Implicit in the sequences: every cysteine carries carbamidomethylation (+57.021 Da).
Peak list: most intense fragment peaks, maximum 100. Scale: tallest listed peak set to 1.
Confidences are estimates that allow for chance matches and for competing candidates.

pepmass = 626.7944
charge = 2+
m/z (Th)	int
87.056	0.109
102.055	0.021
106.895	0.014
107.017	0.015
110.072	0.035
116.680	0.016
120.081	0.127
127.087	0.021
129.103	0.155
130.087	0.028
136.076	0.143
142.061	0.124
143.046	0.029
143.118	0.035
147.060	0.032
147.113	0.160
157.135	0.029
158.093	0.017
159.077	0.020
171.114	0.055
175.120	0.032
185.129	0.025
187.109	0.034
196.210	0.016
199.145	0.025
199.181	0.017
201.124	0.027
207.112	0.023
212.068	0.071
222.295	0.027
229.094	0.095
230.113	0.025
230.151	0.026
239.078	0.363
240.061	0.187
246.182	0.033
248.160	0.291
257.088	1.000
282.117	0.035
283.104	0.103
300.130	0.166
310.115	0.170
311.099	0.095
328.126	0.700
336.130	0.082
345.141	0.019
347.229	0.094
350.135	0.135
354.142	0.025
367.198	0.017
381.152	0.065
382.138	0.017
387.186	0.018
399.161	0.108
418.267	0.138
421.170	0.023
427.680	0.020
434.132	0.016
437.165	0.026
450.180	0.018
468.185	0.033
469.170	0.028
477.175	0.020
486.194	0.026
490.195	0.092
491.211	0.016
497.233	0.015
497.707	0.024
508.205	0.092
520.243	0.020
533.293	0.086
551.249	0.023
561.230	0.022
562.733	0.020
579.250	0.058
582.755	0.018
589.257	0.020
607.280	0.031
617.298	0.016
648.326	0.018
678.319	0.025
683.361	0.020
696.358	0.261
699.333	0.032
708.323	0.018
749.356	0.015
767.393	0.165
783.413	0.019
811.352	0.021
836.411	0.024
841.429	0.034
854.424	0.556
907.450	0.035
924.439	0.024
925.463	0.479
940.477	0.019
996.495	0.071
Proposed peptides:
* (+27.99)-NNAASAYDAVTK - toss-up, 55%
Neutral mass: 1251.574 Da
Peak labels:
- 147.113: y1
- 248.160: y2
- 347.229: y3
- 418.267: y4
- 533.293: y5
- 696.358: y6
- 767.393: y7
- 854.424: y8
- 925.463: y9
- 996.495: y10
- 143.046: b1
- 257.088: b2
- 328.126: b3
- 399.161: b4
- 486.194: b5
- 129.103: y1-H2O
- 130.087: y1-NH3
- 230.151: y2-H2O
- 836.411: y8-H2O
- 907.450: y9-H2O
- 239.078: b2-H2O
- 240.061: b2-NH3
- 310.115: b3-H2O
- 311.099: b3-NH3
- 381.152: b4-H2O
- 382.138: b4-NH3
- 468.185: b5-H2O
- 469.170: b5-NH3
- 229.094: a2
- 300.130: a3
- 143.118: int. AV-CO
- 159.077: int. AS
- 171.114: int. AV
- 201.124: int. VT
- 230.113: int. AAS
- 350.135: int. AYD
- 387.186: int. DAVT
- 421.170: int. AYDA
- 437.165: int. SAYD
- 87.056: N immonium
- 136.076: Y immonium

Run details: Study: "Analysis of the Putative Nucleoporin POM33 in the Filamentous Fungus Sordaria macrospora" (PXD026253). Sample from Sordaria macrospora. For digestion, trypsin was used. The instrument in this experiment was Q Exactive HF. The software merged each recognised isotope cluster into one peak at charge 1.